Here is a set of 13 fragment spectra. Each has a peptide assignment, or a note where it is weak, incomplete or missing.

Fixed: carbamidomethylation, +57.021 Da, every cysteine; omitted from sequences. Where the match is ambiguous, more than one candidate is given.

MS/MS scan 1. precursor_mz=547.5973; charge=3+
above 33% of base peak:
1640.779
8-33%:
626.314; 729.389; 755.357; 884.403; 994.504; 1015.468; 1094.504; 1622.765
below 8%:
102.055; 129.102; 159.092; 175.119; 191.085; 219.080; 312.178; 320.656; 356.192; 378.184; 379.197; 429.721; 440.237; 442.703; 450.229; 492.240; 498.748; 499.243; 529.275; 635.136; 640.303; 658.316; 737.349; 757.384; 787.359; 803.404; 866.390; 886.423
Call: RKEDEVEEWQHR [0.99]
Elemental formula: C69H105N23O24 | Stretches of unproven order: R1-D4
Assignments:
| m/z | ion |
|---|---|
| 1640.779 | precursor+ |
| 1094.504 | y(8)-H2O+ |
| 626.314 | y(4)+ |
| 729.389 | a(6)+ |
| 884.403 | y(6)+ |
| 755.357 | y(5)+ |
| 1015.468 | b(8)+ |
| 658.316 | b(5)+ |
| 440.237 | y(3)+ |
| 886.423 | b(7)+ |
| 175.119 | y(1)+ |
| 312.178 | y(2)+ |
| 866.390 | y(6)-H2O+ |
| 757.384 | b(6)+ |
| 529.275 | b(4)+ |
| 159.092 | imm. W |
| 737.349 | y(5)-H2O+ |
| 102.055 | imm. E |
| 442.703 | y(6)++ |
| 379.197 | b(6)++ |
| 378.184 | y(5)++ |
| 640.303 | b(5)-H2O+ |
| 492.240 | y(7)++ |
| 320.656 | b(5)-H2O++ |

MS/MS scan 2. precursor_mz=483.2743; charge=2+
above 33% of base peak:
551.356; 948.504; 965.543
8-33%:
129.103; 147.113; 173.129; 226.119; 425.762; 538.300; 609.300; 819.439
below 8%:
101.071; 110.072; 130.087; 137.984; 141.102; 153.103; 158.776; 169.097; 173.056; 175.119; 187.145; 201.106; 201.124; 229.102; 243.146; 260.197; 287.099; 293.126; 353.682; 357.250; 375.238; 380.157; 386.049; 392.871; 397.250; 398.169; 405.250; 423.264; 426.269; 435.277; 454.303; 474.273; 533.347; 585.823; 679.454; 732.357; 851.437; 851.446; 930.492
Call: DGNKPPPLK [0.99]
Elemental formula: C43H72N12O13 | Stretches of unproven order: none
Assignments:
| m/z | ion |
|---|---|
| 965.543 | precursor+ |
| 551.356 | y(5)+ |
| 129.103 | y(1)-H2O+ |
| 147.113 | y(1)+ |
| 425.762 | y(8)++ |
| 609.300 | b(6)+ |
| 819.439 | b(8)+ |
| 454.303 | y(4)+ |
| 130.087 | y(1)-NH3+ |
| 398.169 | b(4)-NH3+ |
| 357.250 | y(3)+ |
| 679.454 | y(6)+ |
| 353.682 | b(7)++ |
| 405.250 | int(PPPL) |
| 173.056 | b(2)+ |
| 474.273 | precursor-H2O++ |
| 287.099 | b(3)+ |
| 397.250 | y(7)++ |
| 260.197 | y(2)+ |

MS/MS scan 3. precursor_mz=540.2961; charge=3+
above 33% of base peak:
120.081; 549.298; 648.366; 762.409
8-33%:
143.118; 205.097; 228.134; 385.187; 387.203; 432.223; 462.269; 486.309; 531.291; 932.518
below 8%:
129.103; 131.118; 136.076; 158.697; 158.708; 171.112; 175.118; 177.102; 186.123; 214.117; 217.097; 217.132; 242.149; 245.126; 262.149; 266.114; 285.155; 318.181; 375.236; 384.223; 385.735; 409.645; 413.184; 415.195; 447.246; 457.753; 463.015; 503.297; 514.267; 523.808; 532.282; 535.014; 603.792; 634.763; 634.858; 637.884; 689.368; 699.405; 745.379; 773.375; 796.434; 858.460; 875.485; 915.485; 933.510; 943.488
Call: GALTVGVTNTVGSSISR [0.80] or GALTVGVTNTGVSSISR [0.05]
These differ by one swap of neighbours.
Assignments for the first candidate:
| m/z | ion |
|---|---|
| 549.298 | y(5)+ |
| 531.291 | y(5)-H2O+ |
| 462.269 | y(4)+ |
| 262.149 | y(2)+ |
| 175.118 | y(1)+ |
| 689.368 | y(14)++ |
| 532.282 | y(5)-NH3+ |
| 375.236 | y(3)+ |
| 245.126 | y(2)-NH3+ |
| 242.149 | b(3)+ |
| 796.434 | b(9)-NH3+ |
| 699.405 | b(8)+ |

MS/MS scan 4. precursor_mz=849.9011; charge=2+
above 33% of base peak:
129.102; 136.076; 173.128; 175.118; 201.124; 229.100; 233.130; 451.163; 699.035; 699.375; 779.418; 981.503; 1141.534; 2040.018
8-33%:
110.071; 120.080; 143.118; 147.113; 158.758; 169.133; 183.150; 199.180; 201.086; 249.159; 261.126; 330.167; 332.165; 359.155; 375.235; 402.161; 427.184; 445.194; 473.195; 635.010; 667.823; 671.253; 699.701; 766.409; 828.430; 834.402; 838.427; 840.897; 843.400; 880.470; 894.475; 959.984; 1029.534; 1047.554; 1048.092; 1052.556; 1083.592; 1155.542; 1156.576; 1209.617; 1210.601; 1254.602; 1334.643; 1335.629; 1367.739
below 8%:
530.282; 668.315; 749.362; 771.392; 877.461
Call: SLEDLCSQYDLTVR [0.99]
Elemental formula: C71H115N19O27S | Stretches of unproven order: S1-L2, Y9-L11, T12-V13
Assignments:
| m/z | ion |
|---|---|
| 1141.534 | y(9)+ |
| 981.503 | y(8)+ |
| 136.076 | imm. Y |
| 201.124 | b(2)+ |
| 173.128 | a(2)+ |
| 175.118 | y(1)+ |
| 766.409 | y(6)+ |
| 445.194 | b(4)+ |
| 427.184 | b(4)-H2O+ |
| 840.897 | precursor-H2O++ |
| 1254.602 | y(10)+ |
| 330.167 | b(3)+ |
| 894.475 | y(7)+ |
| 375.235 | y(3)+ |

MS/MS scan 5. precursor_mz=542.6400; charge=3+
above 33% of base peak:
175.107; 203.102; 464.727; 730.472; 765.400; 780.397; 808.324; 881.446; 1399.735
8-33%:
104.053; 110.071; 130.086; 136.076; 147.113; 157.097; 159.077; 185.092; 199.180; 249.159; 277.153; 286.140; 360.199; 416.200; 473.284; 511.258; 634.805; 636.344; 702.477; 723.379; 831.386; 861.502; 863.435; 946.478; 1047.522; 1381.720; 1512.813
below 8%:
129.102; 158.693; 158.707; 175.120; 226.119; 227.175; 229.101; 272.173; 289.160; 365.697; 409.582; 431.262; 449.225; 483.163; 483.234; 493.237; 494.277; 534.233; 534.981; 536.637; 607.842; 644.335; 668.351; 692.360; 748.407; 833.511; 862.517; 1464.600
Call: LILRPHMPQQQHK [0.99]
Elemental formula: C72H120N24O17S | Stretches of unproven order: L3-H6, Q11-H12
Assignments:
| m/z | ion |
|---|---|
| 765.400 | y(6)+ |
| 1399.735 | y(11)+ |
| 730.472 | b(6)+ |
| 1512.813 | y(12)+ |
| 199.180 | a(2)+ |
| 130.086 | y(1)-NH3+ |
| 702.477 | a(6)+ |
| 861.502 | b(7)+ |
| 104.053 | imm. M |
| 147.113 | y(1)+ |
| 110.071 | imm. H |
| 129.102 | y(1)-H2O+ |
| 431.262 | b(7)++ |
| 536.637 | precursor-H2O+++ |
| 668.351 | y(5)+ |
| 227.175 | b(2)+ |
| 748.407 | y(12)-NH3++ |
| 607.842 | b(10)++ |

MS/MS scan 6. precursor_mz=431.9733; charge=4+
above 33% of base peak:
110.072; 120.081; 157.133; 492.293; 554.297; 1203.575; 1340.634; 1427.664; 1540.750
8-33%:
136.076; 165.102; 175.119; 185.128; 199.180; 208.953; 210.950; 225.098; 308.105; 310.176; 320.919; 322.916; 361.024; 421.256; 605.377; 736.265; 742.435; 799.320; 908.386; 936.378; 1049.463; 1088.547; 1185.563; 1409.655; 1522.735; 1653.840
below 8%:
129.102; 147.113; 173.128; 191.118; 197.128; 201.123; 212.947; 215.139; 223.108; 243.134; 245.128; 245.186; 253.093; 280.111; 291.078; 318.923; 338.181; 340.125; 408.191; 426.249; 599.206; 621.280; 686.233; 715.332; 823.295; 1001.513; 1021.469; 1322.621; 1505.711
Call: ALLSHDSGSDHLAFVR [0.99]
Elemental formula: C75H117N23O24 | Stretches of unproven order: G8-D10, F14-V15
Assignments:
| m/z | ion |
|---|---|
| 1427.664 | y(13)+ |
| 1340.634 | y(12)+ |
| 1540.750 | y(14)+ |
| 157.133 | a(2)+ |
| 492.293 | y(4)+ |
| 1203.575 | y(11)+ |
| 110.072 | imm. H |
| 120.081 | imm. F |
| 605.377 | y(5)+ |
| 1088.547 | y(10)+ |
| 1522.735 | y(14)-H2O+ |
| 185.128 | b(2)+ |
| 1409.655 | y(13)-H2O+ |
| 1653.840 | y(15)+ |
| 742.435 | y(6)+ |
| 225.098 | int(SH) |
| 421.256 | y(3)+ |
| 175.119 | y(1)+ |
| 1185.563 | y(11)-H2O+ |
| 1322.621 | y(12)-H2O+ |
| 253.093 | int(HD) |
| 173.128 | int(LS-CO) |
| 201.123 | int(LS) |
| 340.125 | int(SHD) |
| 1001.513 | y(9)+ |
| 338.181 | int(LSH) |

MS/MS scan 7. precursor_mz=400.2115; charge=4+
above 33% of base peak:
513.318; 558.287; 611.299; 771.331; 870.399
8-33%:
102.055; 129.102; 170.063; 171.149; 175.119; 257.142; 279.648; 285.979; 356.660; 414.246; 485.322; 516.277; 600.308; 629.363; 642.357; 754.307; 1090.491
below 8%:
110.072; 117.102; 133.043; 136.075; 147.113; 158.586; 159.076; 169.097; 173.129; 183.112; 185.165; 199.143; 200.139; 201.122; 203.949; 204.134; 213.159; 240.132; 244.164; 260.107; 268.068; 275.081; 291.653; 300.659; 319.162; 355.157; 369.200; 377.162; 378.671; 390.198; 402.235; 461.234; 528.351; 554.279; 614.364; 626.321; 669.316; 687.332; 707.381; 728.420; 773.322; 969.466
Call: AKASSALVVCGGQGHR [0.99]
Elemental formula: C65H112N24O21S | Stretches of unproven order: A1-K2, A3-A6, G12-Q13, G14-H15
Assignments:
| m/z | ion |
|---|---|
| 771.331 | y(7)+ |
| 611.299 | y(6)+ |
| 870.399 | y(8)+ |
| 629.363 | b(7)+ |
| 516.277 | b(6)+ |
| 171.149 | int(VV-CO) |
| 754.307 | y(7)-NH3+ |
| 175.119 | y(1)+ |
| 369.200 | y(3)+ |
| 133.043 | imm. C(cam) |
| 554.279 | y(5)+ |
| 969.466 | y(9)+ |
| 199.143 | int(VV) |
| 185.165 | int(LV-CO) |
| 110.072 | imm. H |
| 260.107 | int(VC) |
| 183.112 | b(2)-NH3+ |
| 213.159 | int(LV) |
| 159.076 | int(AS) |
| 200.139 | b(2)+ |
| 275.081 | int(CGG) |

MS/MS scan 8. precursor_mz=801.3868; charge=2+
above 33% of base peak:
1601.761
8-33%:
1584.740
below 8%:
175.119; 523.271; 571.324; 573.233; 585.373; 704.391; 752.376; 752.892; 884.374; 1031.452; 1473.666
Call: KTNNIFCSNPNHR [0.90]
Elemental formula: C66H104N24O21S | Stretches of unproven order: T2-I5, C7-N9, P10-H12
Assignments:
| m/z | ion |
|---|---|
| 1601.761 | precursor+ |
| 1031.452 | y(8)+ |
| 1473.666 | y(12)+ |
| 175.119 | y(1)+ |
| 884.374 | y(7)+ |
| 523.271 | y(4)+ |
| 571.324 | b(5)+ |

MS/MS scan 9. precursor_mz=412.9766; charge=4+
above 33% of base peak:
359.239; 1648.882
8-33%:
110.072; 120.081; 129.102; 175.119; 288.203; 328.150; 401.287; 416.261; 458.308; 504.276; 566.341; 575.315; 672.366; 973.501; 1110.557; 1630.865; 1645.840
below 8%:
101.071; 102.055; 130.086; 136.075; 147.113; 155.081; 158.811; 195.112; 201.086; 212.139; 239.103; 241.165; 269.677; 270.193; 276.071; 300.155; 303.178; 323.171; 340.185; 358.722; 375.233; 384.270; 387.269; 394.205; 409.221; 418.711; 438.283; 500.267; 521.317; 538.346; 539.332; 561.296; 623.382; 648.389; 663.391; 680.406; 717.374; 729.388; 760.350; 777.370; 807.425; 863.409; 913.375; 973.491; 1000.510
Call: RLPATHCFQHLLR [0.99]
Elemental formula: C73H117N25O17S | Stretches of unproven order: R1-L2, P3-A4, F8-Q9
Assignments:
| m/z | ion |
|---|---|
| 1648.882 | precursor+ |
| 1110.557 | y(8)+ |
| 110.072 | imm. H |
| 175.119 | y(1)+ |
| 288.203 | y(2)+ |
| 401.287 | y(3)+ |
| 973.501 | y(7)+ |
| 120.081 | imm. F |
| 270.193 | b(2)+ |
| 438.283 | b(4)+ |
| 539.332 | b(5)+ |
| 538.346 | y(4)+ |
| 269.677 | y(4)++ |
| 521.317 | b(5)-H2O+ |
| 418.711 | b(7)++ |
| 101.071 | imm. Q |

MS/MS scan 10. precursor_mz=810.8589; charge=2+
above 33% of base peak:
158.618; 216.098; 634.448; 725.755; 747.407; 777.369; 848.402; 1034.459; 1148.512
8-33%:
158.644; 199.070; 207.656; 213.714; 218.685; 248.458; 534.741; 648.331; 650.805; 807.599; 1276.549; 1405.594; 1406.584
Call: SQEGANGEAESGELSR [0.90]
Elemental formula: C62H101N21O30 | Stretches of unproven order: S1-Q2, G4-A5, G7-E8, S11-R16
Assignments:
| m/z | ion |
|---|---|
| 848.402 | y(8)+ |
| 216.098 | b(2)+ |
| 1034.459 | y(10)+ |
| 1148.512 | y(11)+ |
| 777.369 | y(7)+ |
| 648.331 | y(6)+ |
| 1276.549 | y(13)+ |
| 1405.594 | y(14)+ |
| 199.070 | b(2)-NH3+ |

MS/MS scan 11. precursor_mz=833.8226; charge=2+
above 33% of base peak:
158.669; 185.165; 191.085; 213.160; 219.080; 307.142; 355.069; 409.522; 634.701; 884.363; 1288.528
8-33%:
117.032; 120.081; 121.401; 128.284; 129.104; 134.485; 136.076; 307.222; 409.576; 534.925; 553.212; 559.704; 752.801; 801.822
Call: M(ox)ACGAEFSMIMDCK [0.90]
Elemental formula: C66H107N17O23S5 | Stretches of unproven order: M1-A2, G4-F7, S8-I10, M11-D12, C13-K14
Assignments:
| m/z | ion |
|---|---|
| 191.085 | a(2)+ |
| 1288.528 | y(11)+ |
| 307.142 | y(2)+ |
| 884.363 | y(7)+ |
| 219.080 | b(2)+ |
| 553.212 | y(4)+ |
| 801.822 | precursor-CH4SO++ |
| 120.081 | imm. F |

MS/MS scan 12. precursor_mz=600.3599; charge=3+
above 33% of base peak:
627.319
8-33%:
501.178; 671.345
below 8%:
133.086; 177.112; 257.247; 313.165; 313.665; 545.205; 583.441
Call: AVSSANPLLRVFIQKR [0.40] or other [0.60]
Assignments:
| m/z | ion |
|---|---|
| 627.319 | b(7)+ |

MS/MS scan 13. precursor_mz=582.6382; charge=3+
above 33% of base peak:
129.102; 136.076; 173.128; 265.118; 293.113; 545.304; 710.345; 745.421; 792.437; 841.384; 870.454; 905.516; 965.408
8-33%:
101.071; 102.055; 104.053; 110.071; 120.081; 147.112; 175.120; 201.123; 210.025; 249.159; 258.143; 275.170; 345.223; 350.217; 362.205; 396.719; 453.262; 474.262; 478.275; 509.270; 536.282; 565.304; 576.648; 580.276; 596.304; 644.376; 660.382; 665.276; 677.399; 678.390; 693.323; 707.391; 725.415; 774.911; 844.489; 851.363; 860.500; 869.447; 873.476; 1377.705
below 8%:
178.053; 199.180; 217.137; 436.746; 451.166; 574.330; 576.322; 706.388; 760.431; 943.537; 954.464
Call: IVHQSLNIMNSFSQK [0.99]
Elemental formula: C76H124N22O23S | Stretches of unproven order: I1-H3
Assignments:
| m/z | ion |
|---|---|
| 792.437 | b(7)+ |
| 710.345 | y(6)+ |
| 841.384 | y(7)+ |
| 905.516 | b(8)+ |
| 129.102 | y(1)-H2O+ |
| 120.081 | imm. F |
| 104.053 | imm. M |
| 596.304 | y(5)+ |
| 396.719 | b(7)++ |
| 362.205 | y(3)+ |
| 147.112 | y(1)+ |
| 110.071 | imm. H |
| 693.323 | y(6)-NH3+ |
| 678.390 | b(6)+ |
| 565.304 | b(5)+ |
| 275.170 | y(2)+ |
| 660.382 | b(6)-H2O+ |
| 509.270 | y(4)+ |
| 101.071 | imm. Q |
| 453.262 | b(8)++ |
| 478.275 | b(4)+ |
| 258.143 | y(2)-NH3+ |
| 350.217 | b(3)+ |
| 954.464 | y(8)+ |

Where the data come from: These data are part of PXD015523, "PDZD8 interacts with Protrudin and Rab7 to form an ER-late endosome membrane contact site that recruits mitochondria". The biological source of the sample is Homo sapiens. Protease used: trypsin. Instrument of acquisition: Q Exactive Plus. Fragment peaks have been charge-reduced to 1+ wherever their charge could be determined.